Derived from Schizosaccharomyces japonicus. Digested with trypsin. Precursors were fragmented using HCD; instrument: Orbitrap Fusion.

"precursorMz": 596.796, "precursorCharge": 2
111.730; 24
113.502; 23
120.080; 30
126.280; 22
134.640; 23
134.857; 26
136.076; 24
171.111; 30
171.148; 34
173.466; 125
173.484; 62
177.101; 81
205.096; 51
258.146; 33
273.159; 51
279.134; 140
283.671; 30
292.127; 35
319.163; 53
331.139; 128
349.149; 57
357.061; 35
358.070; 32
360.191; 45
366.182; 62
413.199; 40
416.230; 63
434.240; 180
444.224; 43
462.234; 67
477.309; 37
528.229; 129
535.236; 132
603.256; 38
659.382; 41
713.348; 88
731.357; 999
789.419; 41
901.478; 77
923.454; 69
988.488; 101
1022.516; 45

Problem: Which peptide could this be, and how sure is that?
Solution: GFSGIPVTDN[+0.9840]GK (prob. 0.90)

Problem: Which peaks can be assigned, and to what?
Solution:
imm F: 120.080
internal GI: 171.111
a2: 177.101
b2: 205.096
internal SGI: 258.146
b3: 292.127
y3: 319.163
b4-H2O: 331.139
b4: 349.149
y7^2+: 366.182
a5: 434.240
b5-H2O: 444.224
b5: 462.234
internal PVTDN[+0.9840]: 528.229
y5: 535.236
y7-H2O: 713.348
y7: 731.357
y10: 988.488

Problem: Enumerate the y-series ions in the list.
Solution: y3, y5, y7 and y10.